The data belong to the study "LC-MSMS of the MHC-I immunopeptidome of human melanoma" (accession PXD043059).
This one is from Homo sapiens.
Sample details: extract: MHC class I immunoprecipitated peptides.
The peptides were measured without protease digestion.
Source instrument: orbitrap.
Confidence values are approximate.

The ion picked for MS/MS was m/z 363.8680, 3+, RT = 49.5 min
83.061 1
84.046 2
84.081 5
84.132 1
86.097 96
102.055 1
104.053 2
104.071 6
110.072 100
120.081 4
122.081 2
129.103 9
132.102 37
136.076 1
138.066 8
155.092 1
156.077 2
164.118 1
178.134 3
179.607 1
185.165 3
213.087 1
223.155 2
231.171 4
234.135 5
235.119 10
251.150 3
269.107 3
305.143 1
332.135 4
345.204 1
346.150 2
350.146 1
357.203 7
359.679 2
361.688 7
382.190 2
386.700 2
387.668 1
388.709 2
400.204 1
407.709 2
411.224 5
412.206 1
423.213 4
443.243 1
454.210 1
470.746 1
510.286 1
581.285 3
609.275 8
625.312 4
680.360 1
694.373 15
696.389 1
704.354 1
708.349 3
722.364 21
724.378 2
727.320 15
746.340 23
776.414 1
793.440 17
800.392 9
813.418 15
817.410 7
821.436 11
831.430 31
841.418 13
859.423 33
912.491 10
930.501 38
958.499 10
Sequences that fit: {"HPDKMHLVL": "high"}
PTMs: none; Molecular formula: C49H80N14O12S; Mass error: +1.9 ppm; Explained intensity: 67%; Cleavages seen: 6 of 8; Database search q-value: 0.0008; Observed mass: 1088.582 Da
Fragment ions:
mz,ion
84.081,imm K-NH3
86.097,imm L/I
104.053,imm M
110.072,imm H
132.102,y1
213.087,internal PD
223.155,internal HL-CO
231.171,y2
235.119,b2
251.150,internal HL
269.107,internal MH
305.143,b5 2+
332.135,b3-H2O
350.146,b3
382.190,internal MHL
470.746,b8-H2O 2+
510.286,internal KMHL
722.364,internal PDKMHL
746.340,b6
831.430,a7
841.418,b7-H2O
859.423,b7
930.501,a8
958.499,b8